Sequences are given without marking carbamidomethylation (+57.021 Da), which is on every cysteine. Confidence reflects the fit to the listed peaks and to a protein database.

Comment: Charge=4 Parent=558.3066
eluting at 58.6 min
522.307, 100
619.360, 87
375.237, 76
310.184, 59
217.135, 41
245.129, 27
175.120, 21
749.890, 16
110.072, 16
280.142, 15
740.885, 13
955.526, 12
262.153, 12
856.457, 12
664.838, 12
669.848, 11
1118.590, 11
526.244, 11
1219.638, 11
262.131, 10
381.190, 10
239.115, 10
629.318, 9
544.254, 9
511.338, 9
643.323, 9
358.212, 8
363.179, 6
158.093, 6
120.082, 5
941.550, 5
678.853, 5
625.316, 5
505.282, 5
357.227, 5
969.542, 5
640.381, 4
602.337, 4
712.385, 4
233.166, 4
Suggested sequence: AAHTYVSEELRALGIPFLSR (99%)
Modifications: none
Formula: C101H160N28O29
Backbone bonds with an ion: 12 of 19
Protein match: 1-aminocyclopropane-1-carboxylate synthase-like protein 1 (ACCS, Q96QU6)
Species: Homo sapiens
Measured neutral mass: 2229.197 Da
Stretches of unproven order: A1-H3, S7-R11, L13-G14
Peak assignments: y4 (522.31), y5 (619.36), y3 (375.24), y5 2+ (310.18), y2-NH3 (245.13), y1 (175.12), b14 2+ (749.89), imm H (110.07), b3 (280.14), b14-H2O 2+ (740.89), y2 (262.15), b12 2+ (664.84), b5-H2O (526.24), b3-H2O (262.13), b4 (381.19), internal HT (239.12), b11 2+ (629.32), b5 (544.25), b6 (643.32), y3-NH3 (358.21), b4-H2O (363.18), y1-NH3 (158.09), imm F (120.08), b6-H2O (625.32), y4-NH3 (505.28), y3-H2O (357.23), y5-NH3 (602.34)

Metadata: Sampled organism(s): Homo sapiens. Enzyme: trypsin. How were the ions fragmented? By HCD.